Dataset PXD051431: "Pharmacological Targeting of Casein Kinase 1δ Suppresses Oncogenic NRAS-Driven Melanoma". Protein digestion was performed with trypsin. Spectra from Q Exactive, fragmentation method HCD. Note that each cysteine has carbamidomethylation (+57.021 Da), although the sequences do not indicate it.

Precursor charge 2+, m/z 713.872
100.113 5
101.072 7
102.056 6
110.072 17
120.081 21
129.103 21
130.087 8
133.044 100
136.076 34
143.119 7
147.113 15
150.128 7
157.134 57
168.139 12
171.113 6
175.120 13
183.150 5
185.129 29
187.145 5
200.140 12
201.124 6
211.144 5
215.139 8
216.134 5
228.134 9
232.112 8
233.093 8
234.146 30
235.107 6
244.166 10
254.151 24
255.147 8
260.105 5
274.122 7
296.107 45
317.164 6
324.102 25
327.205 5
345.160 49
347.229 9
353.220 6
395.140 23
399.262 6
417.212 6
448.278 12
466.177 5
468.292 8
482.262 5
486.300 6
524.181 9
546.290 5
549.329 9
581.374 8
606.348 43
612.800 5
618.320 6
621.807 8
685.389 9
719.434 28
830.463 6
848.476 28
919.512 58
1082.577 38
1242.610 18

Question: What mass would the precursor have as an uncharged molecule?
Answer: That works out to 1425.729 Da: (m/z − 1.00728) × 2.

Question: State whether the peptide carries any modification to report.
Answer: No modification to report.

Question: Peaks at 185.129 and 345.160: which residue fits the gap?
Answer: The gap amounts to 160.031; the matching residue is cysteine (C) with carbamidomethylation at residue mass 160.031.

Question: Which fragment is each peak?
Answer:
147.113 y1
234.146 y2
347.229 y3
448.278 y4
549.329 y5
606.348 y6
719.434 y7
848.476 y8
919.512 y9
1082.577 y10
1242.610 y11
621.807 y11²⁺
185.129 b2
345.160 b3
129.103 y1-H2O
130.087 y1-NH3
216.134 y2-H2O
830.463 y8-H2O
612.800 y11-H2O²⁺
157.134 a2
317.164 a3
143.119 internal LG-CO
171.113 internal LG
187.145 internal TI-CO
201.124 internal IS
215.139 internal TI
235.107 internal YA
274.122 internal LC
296.107 internal CY-CO
324.102 internal CY
395.140 internal CYA
524.181 internal CYAE
102.056 imm. E
133.044 imm. C(cam)
136.076 imm. Y

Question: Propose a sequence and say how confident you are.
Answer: ALCYAELGTTISK 0.99